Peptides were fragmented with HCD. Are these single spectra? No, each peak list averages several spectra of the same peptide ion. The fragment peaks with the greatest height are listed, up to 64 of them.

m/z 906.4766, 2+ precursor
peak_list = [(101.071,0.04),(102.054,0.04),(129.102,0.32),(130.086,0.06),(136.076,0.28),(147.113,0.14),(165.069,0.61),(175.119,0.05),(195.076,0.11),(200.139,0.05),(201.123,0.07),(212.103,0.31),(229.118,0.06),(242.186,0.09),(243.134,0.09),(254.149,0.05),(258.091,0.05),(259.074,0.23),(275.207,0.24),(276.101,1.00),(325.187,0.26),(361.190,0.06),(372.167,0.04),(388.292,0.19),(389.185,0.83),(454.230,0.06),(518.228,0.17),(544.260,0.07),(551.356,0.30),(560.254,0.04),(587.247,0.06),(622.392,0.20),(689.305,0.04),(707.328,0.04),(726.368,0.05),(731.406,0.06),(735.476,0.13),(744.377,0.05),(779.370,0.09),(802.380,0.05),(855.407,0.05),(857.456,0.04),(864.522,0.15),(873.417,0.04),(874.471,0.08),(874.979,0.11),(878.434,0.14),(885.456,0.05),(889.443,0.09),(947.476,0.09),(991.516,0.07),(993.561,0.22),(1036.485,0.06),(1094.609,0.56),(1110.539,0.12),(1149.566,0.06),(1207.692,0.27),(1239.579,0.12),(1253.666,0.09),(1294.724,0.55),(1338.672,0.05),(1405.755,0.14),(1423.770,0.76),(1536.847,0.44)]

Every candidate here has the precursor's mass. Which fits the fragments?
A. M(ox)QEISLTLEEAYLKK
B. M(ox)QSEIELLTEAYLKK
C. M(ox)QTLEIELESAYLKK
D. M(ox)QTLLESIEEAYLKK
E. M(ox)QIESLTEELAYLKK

M(ox)QIESLTEELAYLKK, candidate E. Match counts for b and y ions: 12 for A, 8 for B, 7 for C, 8 for D and 16 for E.

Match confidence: 99%
Fragment ions:
101.071 → immonium Q
102.054 → immonium E
129.102 → y1-H2O
130.086 → y1-NH3
136.076 → immonium Y
147.113 → y1
201.123 → internal-SL
212.103 → b2-CH4SO
242.186 → internal-LK
243.134 → internal-IE
258.091 → b2-H2O
259.074 → b2-NH3
275.207 → y2
276.101 → b2
325.187 → b3-CH4SO
361.190 → a3
388.292 → y3
389.185 → b3
454.230 → b4-CH4SO
518.228 → b4
551.356 → y4
587.247 → b5-H2O
622.392 → y5
735.476 → y6
864.522 → y7
874.471 → p-CH4SO^2+
874.979 → p-CH4SO^2+ isotope
993.561 → y8
1094.609 → y9
1207.692 → y10
1294.724 → y11
1405.755 → y12-H2O
1423.770 → y12
1536.847 → y13